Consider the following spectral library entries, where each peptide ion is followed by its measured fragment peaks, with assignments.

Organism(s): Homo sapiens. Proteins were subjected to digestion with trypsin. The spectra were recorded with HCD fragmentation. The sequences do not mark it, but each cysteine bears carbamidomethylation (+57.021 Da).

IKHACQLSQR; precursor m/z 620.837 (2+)
101.320 2
110.072 26 immonium H
124.543 2
129.103 39
136.095 2
175.120 4 y1
181.110 2 internal HA-CO
209.105 12 internal HA
214.173 2
225.161 2 b2-NH3
231.126 15
242.188 12 b2
251.833 2
361.237 9 b3-H2O
365.197 3
379.245 7 b3
390.214 8 y3
424.174 2
491.242 2 y8-H2O 2+
491.741 3
500.246 100 y8 2+
564.296 23 y9 2+
612.329 7 precursor-NH3 2+
631.353 3 y5
703.244 2
713.428 4
791.388 35 y6
814.481 3
862.425 50 y7
999.484 36 y8
Est. probability: 0.99

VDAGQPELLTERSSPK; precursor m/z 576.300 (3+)
120.081 4
126.747 1
129.066 4
129.102 9 y1-H2O
129.111 1
130.087 2 y1-NH3
134.571 1
142.086 1
143.077 1
147.113 3 y1
149.045 2
159.077 4
167.466 1
169.061 2
169.098 16
175.119 4
181.687 2
186.088 8
187.072 10
187.108 9 a2
188.092 3
199.108 8
201.123 2
215.103 23 b2
221.085 17
225.042 2
226.155 2 y2-H2O
227.103 14
233.095 3
239.096 17
240.385 2
244.093 2 internal DAG
244.166 13 y2
256.039 2
257.123 3 internal AGQ
261.119 3
281.052 8
285.011 28
294.953 2
299.062 19
312.156 3
325.153 2 b4-H2O
331.201 2 y3
340.188 10 internal PEL
344.980 3
348.124 4
355.071 100
372.151 3 internal DAGQ
381.795 2
400.986 4
415.037 4
418.996 2
491.153 2
503.154 2
553.832 2
558.314 96
567.289 2
574.331 4 y5
580.318 3 y10 2+
580.418 3
610.840 3
628.847 34 y11 2+
756.900 4 y14 2+
757.409 4 y14 2+ isotope
804.424 13 y7
806.413 4
814.415 8 y15 2+
814.906 7
917.509 15 y8
1030.593 11 y9
1031.581 4
1256.410 3
1256.677 19 y11
1257.698 15
Est. probability: 0.90